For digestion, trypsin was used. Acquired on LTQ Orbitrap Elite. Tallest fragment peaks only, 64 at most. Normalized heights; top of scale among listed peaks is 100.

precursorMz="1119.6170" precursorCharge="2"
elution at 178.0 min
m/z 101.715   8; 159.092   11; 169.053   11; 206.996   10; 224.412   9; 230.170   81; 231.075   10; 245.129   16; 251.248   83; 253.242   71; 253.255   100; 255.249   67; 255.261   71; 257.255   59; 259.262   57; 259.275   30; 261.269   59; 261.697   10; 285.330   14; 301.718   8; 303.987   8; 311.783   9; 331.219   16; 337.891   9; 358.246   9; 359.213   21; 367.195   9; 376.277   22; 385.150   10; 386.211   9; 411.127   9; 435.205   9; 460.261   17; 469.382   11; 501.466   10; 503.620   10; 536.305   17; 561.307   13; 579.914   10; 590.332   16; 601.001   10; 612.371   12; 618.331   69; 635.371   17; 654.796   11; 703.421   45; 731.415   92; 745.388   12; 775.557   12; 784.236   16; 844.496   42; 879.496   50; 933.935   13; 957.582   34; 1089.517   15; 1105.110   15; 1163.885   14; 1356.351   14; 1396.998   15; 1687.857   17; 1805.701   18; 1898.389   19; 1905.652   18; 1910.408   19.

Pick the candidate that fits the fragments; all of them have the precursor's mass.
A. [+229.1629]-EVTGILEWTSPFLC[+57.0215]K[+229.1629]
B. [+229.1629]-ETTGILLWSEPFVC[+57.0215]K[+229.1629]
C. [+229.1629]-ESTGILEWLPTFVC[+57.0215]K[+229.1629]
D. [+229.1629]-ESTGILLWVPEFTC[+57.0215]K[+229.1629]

B; [+229.1629]-ETTGILLWSEPFVC[+57.0215]K[+229.1629].

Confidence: secure
Annotated peaks: 731.415 -> b5, 230.170 -> cleaved tag, 618.331 -> b4, 879.496 -> y5, 703.421 -> a5, 844.496 -> b6, 957.582 -> b7, 376.277 -> y1, 359.213 -> b1, 536.305 -> y2, 635.371 -> y3, 460.261 -> b2, 590.332 -> a4, 331.219 -> a1, 561.307 -> b3, 159.092 -> W immonium